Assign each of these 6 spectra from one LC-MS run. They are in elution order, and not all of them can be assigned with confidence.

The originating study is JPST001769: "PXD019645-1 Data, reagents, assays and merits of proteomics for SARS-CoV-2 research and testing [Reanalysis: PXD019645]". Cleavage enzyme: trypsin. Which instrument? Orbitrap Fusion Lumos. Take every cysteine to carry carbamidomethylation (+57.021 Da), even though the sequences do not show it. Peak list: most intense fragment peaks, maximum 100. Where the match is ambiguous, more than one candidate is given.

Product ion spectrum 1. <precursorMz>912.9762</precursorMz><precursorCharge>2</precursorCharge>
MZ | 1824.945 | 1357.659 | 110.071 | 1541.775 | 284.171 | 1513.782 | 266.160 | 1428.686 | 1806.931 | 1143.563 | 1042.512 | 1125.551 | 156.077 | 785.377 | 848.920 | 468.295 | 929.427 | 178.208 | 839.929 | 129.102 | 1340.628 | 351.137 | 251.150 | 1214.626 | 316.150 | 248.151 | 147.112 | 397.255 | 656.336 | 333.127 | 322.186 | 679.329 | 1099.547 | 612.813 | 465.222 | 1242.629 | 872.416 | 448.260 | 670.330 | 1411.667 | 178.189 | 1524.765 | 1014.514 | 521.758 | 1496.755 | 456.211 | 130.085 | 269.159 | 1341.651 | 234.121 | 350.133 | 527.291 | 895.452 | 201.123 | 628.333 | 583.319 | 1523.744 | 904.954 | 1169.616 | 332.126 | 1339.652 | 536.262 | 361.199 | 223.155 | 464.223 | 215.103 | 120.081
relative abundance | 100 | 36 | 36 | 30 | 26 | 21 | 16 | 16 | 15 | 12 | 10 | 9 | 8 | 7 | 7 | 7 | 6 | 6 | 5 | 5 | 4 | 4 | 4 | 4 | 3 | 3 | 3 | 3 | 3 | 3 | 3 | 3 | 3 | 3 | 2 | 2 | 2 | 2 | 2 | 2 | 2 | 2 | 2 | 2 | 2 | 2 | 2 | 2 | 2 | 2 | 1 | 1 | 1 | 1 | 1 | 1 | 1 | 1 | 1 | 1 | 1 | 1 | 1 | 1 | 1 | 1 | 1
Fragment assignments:
110.071  immonium H
129.102  y1-H2O
130.085  y1-NH3
147.112  y1
201.123  internal TV
215.103  internal VD
223.155  internal LH-CO
251.150  internal LH
266.160  y2-H2O
284.171  y2
316.150  internal TVD
322.186  internal ALH
397.255  y3
456.211  b8-H2O++
465.222  b8++
468.295  y4
521.758  b9++
527.291  b4
583.319  y5
612.813  b11-H2O++
656.336  b5
670.330  b12-H2O++
679.329  b12++
785.377  b6
839.929  b15++
872.416  b7
929.427  b8
1014.514  a9
1042.512  b9
1125.551  b10-H2O
1143.563  b10
1169.616  y11
1242.629  b11
1339.652  b12-H2O
1340.628  b12-NH3
1357.659  b12
1411.667  b13-NH3
1428.686  b13
1513.782  a14
1524.765  b14-NH3
1541.775  b14
1824.945  p
Rank 1: RELQEESGLTVDALHK (almost certain, 99%)
Modified residues: none; Matched intensity: 84%

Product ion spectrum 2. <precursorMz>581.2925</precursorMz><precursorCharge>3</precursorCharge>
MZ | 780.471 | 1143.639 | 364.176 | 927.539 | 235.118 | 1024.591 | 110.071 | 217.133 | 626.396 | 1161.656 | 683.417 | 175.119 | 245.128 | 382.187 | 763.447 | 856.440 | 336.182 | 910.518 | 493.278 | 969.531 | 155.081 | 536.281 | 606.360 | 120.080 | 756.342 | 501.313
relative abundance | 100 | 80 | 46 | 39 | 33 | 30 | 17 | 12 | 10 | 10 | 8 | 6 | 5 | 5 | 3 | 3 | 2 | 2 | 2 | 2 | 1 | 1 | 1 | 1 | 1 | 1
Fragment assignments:
110.071  immonium H
175.119  y1
501.313  y4
756.342  b7
Rank 1: (pyro)-QHADHLALNEEIVNR (about even, 60%)

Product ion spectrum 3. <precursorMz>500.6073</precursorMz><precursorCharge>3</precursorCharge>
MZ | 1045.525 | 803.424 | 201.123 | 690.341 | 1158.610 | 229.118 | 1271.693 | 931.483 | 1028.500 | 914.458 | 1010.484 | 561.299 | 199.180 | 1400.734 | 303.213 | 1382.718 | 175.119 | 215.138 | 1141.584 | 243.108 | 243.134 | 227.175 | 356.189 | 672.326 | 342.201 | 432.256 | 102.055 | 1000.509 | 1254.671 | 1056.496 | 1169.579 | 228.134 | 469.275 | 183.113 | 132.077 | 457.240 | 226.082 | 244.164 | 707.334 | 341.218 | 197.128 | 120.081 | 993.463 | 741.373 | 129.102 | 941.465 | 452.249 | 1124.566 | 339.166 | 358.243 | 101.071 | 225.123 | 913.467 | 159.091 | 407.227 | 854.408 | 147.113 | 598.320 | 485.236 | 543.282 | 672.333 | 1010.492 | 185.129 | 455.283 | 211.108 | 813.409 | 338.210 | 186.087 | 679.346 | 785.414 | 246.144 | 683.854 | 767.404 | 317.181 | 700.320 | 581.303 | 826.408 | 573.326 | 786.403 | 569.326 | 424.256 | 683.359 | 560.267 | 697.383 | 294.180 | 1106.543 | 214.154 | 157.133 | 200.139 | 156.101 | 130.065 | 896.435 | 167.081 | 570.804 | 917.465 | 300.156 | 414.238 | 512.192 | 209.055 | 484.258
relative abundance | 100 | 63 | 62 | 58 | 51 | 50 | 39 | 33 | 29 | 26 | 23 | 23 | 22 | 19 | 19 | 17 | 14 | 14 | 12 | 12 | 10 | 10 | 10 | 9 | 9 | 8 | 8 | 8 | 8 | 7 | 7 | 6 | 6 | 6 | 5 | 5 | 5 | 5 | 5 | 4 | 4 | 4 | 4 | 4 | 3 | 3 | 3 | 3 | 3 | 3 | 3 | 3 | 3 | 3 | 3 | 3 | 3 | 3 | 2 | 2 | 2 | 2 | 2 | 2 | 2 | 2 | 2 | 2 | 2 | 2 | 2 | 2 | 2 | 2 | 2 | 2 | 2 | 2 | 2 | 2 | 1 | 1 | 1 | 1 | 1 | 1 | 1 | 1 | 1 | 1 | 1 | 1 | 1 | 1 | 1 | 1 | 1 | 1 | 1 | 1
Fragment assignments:
101.071  immonium Q
102.055  immonium E
175.119  y1
199.180  internal LL-CO
200.139  internal LN-CO
201.123  a2
211.108  b2-H2O
215.138  internal EL-CO
225.123  internal EL-H2O
227.175  internal LL
228.134  internal LN
229.118  b2
243.108  internal NQ
243.134  internal EL
303.213  y2
341.218  internal LLN
342.201  b3
432.256  y3
455.283  b4
457.240  y7-H2O++
469.275  internal LLNQ
485.236  internal NQLE
543.282  y4-H2O
561.299  y4
569.326  b5
570.804  y9-H2O++
672.333  y5-H2O
690.341  y5
697.383  b6
785.414  y6-H2O
786.403  y6-NH3
803.424  y6
913.467  y7-H2O
914.458  y7-NH3
931.483  y7
1028.500  y8-NH3
1045.525  y8
1141.584  y9-NH3
1158.610  y9
1254.671  y10-NH3
1271.693  y10
1382.718  y11-H2O
1400.734  y11
Rank 1: VELLNQLEEEKR (almost certain, 99%)
Modified residues: none; Matched intensity: 81%

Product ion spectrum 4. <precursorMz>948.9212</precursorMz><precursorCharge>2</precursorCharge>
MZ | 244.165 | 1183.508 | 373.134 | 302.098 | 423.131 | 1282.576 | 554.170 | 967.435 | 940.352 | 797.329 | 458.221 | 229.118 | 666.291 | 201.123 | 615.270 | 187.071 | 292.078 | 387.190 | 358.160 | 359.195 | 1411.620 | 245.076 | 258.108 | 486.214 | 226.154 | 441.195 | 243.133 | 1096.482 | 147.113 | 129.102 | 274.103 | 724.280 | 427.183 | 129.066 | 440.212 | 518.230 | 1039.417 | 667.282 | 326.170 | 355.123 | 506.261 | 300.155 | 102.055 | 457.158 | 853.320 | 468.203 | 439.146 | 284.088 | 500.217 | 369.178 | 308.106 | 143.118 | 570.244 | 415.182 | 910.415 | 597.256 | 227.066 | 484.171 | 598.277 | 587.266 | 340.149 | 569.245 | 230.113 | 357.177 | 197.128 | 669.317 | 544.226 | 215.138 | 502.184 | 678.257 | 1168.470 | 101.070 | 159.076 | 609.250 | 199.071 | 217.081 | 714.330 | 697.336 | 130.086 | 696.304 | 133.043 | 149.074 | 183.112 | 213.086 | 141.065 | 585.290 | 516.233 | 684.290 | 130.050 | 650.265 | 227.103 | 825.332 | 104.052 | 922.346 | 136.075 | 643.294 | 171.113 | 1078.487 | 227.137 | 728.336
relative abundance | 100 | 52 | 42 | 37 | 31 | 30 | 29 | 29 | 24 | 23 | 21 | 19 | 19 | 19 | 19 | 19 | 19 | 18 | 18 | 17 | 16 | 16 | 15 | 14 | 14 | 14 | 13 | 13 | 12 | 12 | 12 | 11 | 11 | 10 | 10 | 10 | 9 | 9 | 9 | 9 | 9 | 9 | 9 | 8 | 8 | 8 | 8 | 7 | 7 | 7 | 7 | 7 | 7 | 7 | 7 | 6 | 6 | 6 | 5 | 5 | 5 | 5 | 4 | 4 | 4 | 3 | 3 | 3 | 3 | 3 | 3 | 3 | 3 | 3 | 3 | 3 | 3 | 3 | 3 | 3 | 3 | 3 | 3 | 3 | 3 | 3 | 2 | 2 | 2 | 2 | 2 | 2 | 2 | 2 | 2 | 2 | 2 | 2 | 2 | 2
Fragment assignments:
101.070  a2
102.055  immonium E
104.052  immonium M
129.066  b2
129.102  y1-H2O
130.086  y1-NH3
133.043  immonium C(cam)
143.118  internal GL-CO
147.113  y1
159.076  internal GE-CO
171.113  internal GL
187.071  internal GE
199.071  internal SE-H2O
201.123  internal DL-CO
213.086  internal DP
215.138  internal LE-CO
217.081  internal SE
226.154  y2-H2O
227.066  internal ED-H2O
227.137  y2-NH3
229.118  internal DL
230.113  a3
243.133  internal LE
244.165  y2
245.076  internal ED
258.108  b3
274.103  internal SEG
284.088  internal GED-H2O
292.078  internal MC
300.155  internal EGL
302.098  internal GED
308.106  internal CF
340.149  internal EDL-H2O
355.123  b4-H2O
358.160  internal EDL
359.195  y3
373.134  b4
387.190  internal SEGL
415.182  internal GEDL
423.131  internal CFD
439.146  internal MCF
458.221  a5
468.203  b5-H2O
486.214  b5
506.261  y4
554.170  internal MCFD
597.256  b6-H2O
666.291  y5
714.330  b7
797.329  y6
910.415  y7
967.435  y8
1096.482  y9
1183.508  y10
1282.576  y11
1411.620  y12
Rank 1: AGEDLEVSEGLMCFDPK (almost certain, 99%)
Modified residues: only the fixed ones; Matched intensity: 77%

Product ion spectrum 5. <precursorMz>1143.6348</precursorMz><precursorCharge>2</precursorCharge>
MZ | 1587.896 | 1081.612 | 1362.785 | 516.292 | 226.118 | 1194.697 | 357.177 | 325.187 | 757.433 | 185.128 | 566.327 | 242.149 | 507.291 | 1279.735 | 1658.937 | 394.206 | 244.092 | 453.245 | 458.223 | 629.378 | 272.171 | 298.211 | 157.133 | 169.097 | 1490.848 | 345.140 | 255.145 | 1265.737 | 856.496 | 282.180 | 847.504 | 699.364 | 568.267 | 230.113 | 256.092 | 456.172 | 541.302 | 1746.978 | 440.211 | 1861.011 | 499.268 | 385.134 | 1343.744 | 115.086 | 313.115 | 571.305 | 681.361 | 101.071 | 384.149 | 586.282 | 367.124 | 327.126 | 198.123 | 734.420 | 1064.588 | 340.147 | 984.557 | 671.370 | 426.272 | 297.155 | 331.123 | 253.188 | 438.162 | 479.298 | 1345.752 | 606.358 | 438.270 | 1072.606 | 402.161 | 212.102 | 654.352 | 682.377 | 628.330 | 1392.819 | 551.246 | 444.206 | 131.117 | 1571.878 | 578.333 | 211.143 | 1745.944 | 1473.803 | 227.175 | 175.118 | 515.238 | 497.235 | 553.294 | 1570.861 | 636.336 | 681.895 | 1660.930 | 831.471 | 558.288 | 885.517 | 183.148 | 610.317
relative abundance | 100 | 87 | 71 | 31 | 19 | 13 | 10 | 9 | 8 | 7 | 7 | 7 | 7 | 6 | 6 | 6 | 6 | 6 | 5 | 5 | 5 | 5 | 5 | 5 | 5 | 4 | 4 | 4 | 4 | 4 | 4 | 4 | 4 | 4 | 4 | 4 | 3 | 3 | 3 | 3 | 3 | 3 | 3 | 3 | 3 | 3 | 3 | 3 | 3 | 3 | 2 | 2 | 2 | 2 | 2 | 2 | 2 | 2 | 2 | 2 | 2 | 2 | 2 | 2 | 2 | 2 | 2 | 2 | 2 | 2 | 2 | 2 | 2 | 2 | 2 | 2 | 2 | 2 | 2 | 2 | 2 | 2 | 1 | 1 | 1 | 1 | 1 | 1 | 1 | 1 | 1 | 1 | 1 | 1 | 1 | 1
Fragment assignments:
101.071  immonium Q
157.133  a2
169.097  internal AP
175.118  y1
183.148  internal LP-CO
185.128  b2
198.123  internal PQ-CO
211.143  internal LP
226.118  internal PQ
227.175  internal LL
242.149  internal LQ
244.092  internal QD
255.145  y2-NH3
272.171  y2
282.180  internal PAL
297.155  internal APQ
298.211  b3
313.115  internal QDS-H2O
325.187  internal PQV
331.123  internal QDS
357.177  internal LQD
394.206  internal APQP
402.161  internal QDSA
426.272  b4
438.270  internal LPQV
444.206  internal LQDS
453.245  internal PQVQ
499.268  y4-NH3
507.291  internal PQPAL
516.292  y4
541.302  b5
566.327  internal PQVQI
606.358  internal PALPQV
610.317  b6-H2O
628.330  b6
629.378  y5
671.370  a7
681.361  b7-H2O
681.895  y12++
699.364  b7
757.433  y6
856.496  y7
984.557  y8
1064.588  y9-NH3
1081.612  y9
1194.697  y10
1265.737  y11
1345.752  y12-NH3
1362.785  y12
1473.803  y13-NH3
1490.848  y13
1570.861  y14-NH3
1571.878  y14-NH3 13C
1587.896  y14
1658.937  y15
1745.944  y16
1861.011  y17
Rank 1: ALLQDSAPQPALPQVQIPFPR (almost certain, 99%)
Modified residues: none; Matched intensity: 84%

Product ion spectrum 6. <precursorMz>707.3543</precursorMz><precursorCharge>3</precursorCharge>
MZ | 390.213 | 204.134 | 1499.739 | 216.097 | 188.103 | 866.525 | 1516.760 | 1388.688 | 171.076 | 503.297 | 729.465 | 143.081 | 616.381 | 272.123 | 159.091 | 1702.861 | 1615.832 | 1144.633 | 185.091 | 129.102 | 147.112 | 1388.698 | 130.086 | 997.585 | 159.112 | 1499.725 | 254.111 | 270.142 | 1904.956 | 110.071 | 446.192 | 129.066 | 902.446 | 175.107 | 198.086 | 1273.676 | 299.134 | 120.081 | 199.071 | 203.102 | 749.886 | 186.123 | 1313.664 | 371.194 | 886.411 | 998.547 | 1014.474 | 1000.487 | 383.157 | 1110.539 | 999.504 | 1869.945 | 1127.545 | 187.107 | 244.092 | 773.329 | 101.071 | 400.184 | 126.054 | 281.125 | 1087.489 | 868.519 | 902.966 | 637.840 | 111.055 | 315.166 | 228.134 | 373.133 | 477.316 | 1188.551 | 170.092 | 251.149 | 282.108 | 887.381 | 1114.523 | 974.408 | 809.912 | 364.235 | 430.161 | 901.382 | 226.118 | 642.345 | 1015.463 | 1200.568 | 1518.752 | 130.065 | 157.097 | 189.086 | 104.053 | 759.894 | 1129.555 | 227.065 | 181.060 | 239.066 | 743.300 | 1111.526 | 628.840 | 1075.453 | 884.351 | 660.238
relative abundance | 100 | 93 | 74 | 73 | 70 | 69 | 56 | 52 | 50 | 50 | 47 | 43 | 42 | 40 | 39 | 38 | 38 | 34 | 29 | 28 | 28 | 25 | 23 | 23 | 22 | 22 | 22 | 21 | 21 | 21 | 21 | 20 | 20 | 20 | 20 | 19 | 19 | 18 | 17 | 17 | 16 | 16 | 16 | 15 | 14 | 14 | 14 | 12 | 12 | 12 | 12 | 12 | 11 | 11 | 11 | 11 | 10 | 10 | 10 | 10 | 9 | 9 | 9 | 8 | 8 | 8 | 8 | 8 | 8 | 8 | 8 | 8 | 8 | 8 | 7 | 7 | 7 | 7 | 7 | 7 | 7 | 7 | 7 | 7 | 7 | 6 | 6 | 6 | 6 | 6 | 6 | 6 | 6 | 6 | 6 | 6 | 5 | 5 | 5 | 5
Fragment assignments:
101.071  immonium Q
104.053  immonium M
110.071  immonium H
120.081  immonium F
129.102  y1-H2O
130.086  y1-NH3
147.112  y1
159.091  immonium W
171.076  internal TS-H2O
175.107  internal TT-CO
185.091  internal TT-H2O
186.123  y2-H2O
187.107  y2-NH3
188.103  a2
189.086  internal TS
198.086  b2-H2O
199.071  b2-NH3
203.102  internal TT
204.134  y2
216.097  b2
228.134  internal VQ
244.092  internal QD
251.149  internal HL
299.134  b3-H2O
315.166  internal SVQ
364.235  internal HLL
373.133  internal QDE
390.213  y3
400.184  b4-H2O
477.316  internal HLLL
503.297  y4
616.381  y5
729.465  y6
866.525  y7
1144.633  y9
1273.676  y10
1388.698  y11
1499.739  y12-NH3
1516.760  y12
1615.832  y13
1702.861  y14
1904.956  y16
Rank 1: NTTTSVQDEFMHLLLWGK (almost certain, 99%)
Modified residues: none; Matched intensity: 64%